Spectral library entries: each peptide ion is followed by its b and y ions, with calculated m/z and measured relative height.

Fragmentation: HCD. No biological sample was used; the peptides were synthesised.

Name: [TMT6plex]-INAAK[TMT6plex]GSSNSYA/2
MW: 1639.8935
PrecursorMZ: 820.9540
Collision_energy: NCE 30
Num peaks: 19
253.118 3 y2
343.254 43 b1
457.297 17 b2
507.329 9 b6^2
528.334 15 b3
550.845 17 b7^2
594.361 16 b8^2
599.371 11 b4
651.383 55 b9^2
685.279 1 y7
694.899 92 b10^2
776.430 100 b11^2
956.629 5 b5
1042.537 9 y8
1100.683 2 b7
1113.574 8 y9
1184.611 8 y10
1298.654 27 y11
1301.758 1 b9

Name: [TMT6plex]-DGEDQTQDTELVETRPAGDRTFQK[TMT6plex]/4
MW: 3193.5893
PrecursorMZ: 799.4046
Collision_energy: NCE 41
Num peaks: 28
345.197 30 b1
376.276 37 y1
402.219 11 b2
454.779 34 y5^2
502.618 20 y11^3
504.334 16 y2
531.261 38 b3
616.349 23 y14^3
624.849 38 y9^2
646.288 100 b4
651.403 14 y3
693.046 22 y16^3
752.450 16 y4
753.423 17 y11^2
774.347 53 b5
850.443 12 y20^3
875.394 20 b6
908.552 11 y5
924.020 7 y14^2
950.807 5 y23^3
1003.453 9 b7
1039.066 10 y16^2
1118.480 22 b8
1144.030 8 b19^2
1211.132 9 y19^2
1248.690 10 y9
1348.570 12 b10
1461.654 5 b11

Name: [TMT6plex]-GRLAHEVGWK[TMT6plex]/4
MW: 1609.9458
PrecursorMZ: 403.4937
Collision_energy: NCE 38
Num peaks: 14
222.150 3 b2^2
255.496 8 b5^3
298.510 6 b6^3
314.211 11 b4^2
350.540 2 b8^3
376.276 100 y1
382.740 85 b5^2
447.261 68 b6^2
496.796 7 b7^2
525.306 13 b8^2
556.377 7 b3
562.355 18 y2
619.377 34 y3
627.414 8 b4

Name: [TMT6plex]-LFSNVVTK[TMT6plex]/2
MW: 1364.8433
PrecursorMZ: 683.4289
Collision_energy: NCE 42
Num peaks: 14
343.254 100 b1
376.276 90 y1
477.323 74 y2
490.323 55 b2
576.392 51 y3
577.355 34 b3
675.460 19 y4
691.398 94 b4
789.503 13 y5
790.466 69 b5
876.535 25 y6
889.534 31 b6
990.582 10 b7
1023.604 18 y7

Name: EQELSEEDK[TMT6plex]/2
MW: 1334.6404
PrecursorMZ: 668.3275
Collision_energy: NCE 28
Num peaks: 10
258.108 16 b2
376.276 17 y1
387.151 27 b3
491.303 31 y2
500.235 7 b4
620.345 45 y3
749.388 40 y4
836.420 100 y5
949.504 28 y6
1078.547 21 y7

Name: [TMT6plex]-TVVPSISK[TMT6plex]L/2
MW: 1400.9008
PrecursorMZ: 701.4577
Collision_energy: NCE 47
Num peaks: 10
331.218 100 b1
430.286 75 b2
489.360 8 y2
529.355 25 b3
576.392 14 y3
689.476 4 y4
713.440 3 b5
776.508 4 y5
873.561 13 y6
972.629 2 y7

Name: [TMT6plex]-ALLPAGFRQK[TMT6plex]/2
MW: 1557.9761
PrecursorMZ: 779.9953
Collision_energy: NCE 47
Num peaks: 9
301.207 100 b1
376.276 14 y1
414.291 57 b2
504.334 8 y2
527.375 17 b3
695.465 1 b5
752.487 1 b6
1032.615 6 y7
1145.699 1 y8

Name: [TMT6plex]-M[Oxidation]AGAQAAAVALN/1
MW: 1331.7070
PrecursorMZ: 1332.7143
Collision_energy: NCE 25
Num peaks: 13
377.206 9 b1
448.243 7 b2
505.264 4 b3
576.301 11 b4
704.360 27 b5
757.420 2 y8
775.397 36 b6
846.434 48 b7
917.471 56 b8
956.516 3 y11
1016.540 100 b9
1087.577 65 b10
1200.661 64 b11

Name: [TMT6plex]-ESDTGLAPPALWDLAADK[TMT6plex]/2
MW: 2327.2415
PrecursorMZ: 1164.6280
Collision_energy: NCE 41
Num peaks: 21
359.213 34 b1
376.276 93 y1
446.245 11 b2
491.303 22 y2
561.272 80 b3
562.340 25 y3
633.377 24 y4
662.319 28 b4
713.401 7 y11^2
719.341 100 b5
746.461 29 y5
832.425 79 b6
861.488 13 y6
903.462 53 b7
1000.515 4 b8
1047.567 10 y7
1160.651 3 y8
1231.688 3 y9
1328.741 5 y10
1425.794 7 y11
1496.831 1 y12

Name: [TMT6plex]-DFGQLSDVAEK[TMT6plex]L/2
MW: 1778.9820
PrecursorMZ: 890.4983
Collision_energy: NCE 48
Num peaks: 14
345.197 100 b1
489.360 14 y2
492.266 19 b2
549.287 27 b3
618.402 5 y3
677.346 32 b4
689.440 6 y4
788.508 3 y5
790.430 6 b5
877.462 4 b6
903.535 1 y6
990.567 1 y7
992.489 17 b7
1091.557 2 b8

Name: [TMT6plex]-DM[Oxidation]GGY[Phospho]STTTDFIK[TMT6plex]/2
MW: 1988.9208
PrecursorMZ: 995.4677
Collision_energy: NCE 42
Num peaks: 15
345.197 83 b1
376.276 100 y1
489.360 26 y2
492.233 4 b2
549.254 2 b3
606.275 3 b4
636.428 52 y3
751.455 12 y4
849.305 1 b5
852.503 10 y5
953.551 9 y6
1054.598 6 y7
1141.630 4 y8
1354.507 1 b10
1498.703 1 y11

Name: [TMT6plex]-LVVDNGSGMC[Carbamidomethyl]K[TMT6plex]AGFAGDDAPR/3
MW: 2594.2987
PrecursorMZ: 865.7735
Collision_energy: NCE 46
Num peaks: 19
175.119 58 y1
272.172 28 y2
343.209 100 y3
343.254 83 b1
442.323 44 b2
458.236 32 y4
541.391 12 b3
573.263 2 y5
630.284 3 y6
656.418 22 b4
701.321 3 y7
770.461 5 b5
827.482 1 b6
848.390 1 y8
905.411 5 y9
914.514 2 b7
971.536 5 b8
976.448 5 y10
1102.576 2 b9